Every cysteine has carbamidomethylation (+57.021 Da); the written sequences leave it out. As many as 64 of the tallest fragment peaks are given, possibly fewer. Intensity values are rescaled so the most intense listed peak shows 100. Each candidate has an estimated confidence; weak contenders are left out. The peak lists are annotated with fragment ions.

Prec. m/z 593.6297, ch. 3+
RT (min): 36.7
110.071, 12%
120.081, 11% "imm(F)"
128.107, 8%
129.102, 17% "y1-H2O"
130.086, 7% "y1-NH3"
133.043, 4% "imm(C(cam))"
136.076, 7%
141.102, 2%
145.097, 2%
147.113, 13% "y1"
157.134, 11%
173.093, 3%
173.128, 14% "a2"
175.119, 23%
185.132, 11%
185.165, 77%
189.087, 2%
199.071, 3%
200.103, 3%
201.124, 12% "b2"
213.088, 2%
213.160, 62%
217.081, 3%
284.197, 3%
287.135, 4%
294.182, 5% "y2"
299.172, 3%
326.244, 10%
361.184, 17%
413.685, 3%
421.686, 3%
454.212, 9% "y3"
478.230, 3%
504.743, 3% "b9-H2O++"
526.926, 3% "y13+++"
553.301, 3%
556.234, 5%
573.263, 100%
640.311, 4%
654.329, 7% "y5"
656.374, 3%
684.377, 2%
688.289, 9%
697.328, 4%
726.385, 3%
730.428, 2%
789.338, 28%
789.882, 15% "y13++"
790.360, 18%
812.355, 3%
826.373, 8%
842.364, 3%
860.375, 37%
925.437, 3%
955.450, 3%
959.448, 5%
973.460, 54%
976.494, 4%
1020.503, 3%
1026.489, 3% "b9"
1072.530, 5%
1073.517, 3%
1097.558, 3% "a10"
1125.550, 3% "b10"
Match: VTPQREEGEVTVCFK, 90%
Mods: only the fixed ones | Molecular formula: C76H123N21O26S | Calculated mass: 1777.8669 Da | Precursor mass error: +0.2 ppm | Cleavages seen: 6 of 14 | Protein: Dynactin subunit 4 (DCTN4, A0A5F9DUE3)
Further peaks fit a co-eluting peptide: IVLATDPDADR (2+), giving y1 (175.119), b2 (213.160), b3 (326.244), y3 (361.184), y5 (573.263), y6 (688.289), y7 (789.338), y8 (860.375), y9 (973.460), y10 (1072.530)

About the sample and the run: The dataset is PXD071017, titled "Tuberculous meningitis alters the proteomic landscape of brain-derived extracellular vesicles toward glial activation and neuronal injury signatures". organism=Oryctolagus cuniculus. Brain-derived extracellular vesicles were isolated from young rabbits with tuberculous meningitis (Mycobacterium tuberculosis infection) and from age-matched uninfected controls. Label-free proteomics compared the EV protein content between infected and uninfected animals, with 5 animals per group. Conditions of this sample: material: brain-derived extracellular vesicles. Proteins were subjected to digestion with trypsin. The measurements were made on Orbitrap Exploris 240.